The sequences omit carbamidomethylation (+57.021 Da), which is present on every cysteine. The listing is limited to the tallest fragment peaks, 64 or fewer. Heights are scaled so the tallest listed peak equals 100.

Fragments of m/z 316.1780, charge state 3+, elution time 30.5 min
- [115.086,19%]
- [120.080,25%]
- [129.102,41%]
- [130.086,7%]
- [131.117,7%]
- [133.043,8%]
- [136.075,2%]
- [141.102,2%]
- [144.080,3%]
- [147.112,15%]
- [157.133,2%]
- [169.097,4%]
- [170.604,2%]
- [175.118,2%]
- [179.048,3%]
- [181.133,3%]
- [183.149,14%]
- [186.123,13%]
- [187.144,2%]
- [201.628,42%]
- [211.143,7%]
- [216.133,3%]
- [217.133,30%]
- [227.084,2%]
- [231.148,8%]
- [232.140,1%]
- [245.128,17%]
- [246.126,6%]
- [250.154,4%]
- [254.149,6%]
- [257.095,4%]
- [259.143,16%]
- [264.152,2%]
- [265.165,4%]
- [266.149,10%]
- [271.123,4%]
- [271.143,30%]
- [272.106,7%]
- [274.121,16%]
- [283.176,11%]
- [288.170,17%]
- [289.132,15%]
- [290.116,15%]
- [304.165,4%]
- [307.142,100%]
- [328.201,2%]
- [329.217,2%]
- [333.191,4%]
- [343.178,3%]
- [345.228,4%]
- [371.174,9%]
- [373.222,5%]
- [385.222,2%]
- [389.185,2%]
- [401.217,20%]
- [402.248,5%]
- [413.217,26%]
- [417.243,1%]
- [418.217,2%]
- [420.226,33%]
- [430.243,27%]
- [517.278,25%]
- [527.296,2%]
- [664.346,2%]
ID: GKPFPICK (confidence 99%)
Molecular formula: C44H71N11O10S
Intensity explained: 70%
Cleavages seen: 6 of 7
Protein: Titin (TTN, Q8WZ42)
Location: 31089-31096
Organism: Homo sapiens
Fragment matches: immonium F (120.080); y1-18 (129.102); y1-17 (130.086); immonium C(cam) (133.043); y1 (147.112); b2-17 (169.097); PI-28 internal (183.149); b2 (186.123); PI internal (211.143); PF-28 internal (217.133); PF internal (245.128); IC-28 internal (246.126); y4^2 (259.143); b5^2 (264.152); b3-18 (265.165); b3-17 (266.149); IC internal (274.121); b3 (283.176); y2-18 (289.132); y2-17 (290.116); y2 (307.142); PIC internal (371.174); KPF internal (373.222); a4 (402.248); b4-17 (413.217); y3 (420.226); b4 (430.243); y4 (517.278); b5 (527.296); y5 (664.346)

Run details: Species of origin: Homo sapiens. The sample: clinical group: histologically normal; time: adult; material: heart; extract: SDS-PAGE gel protein fractionation; method: gel fractionation, LTQ Orbitrap Elite; fraction: 03. The digest was prepared with trypsin. Fragmentation | HCD.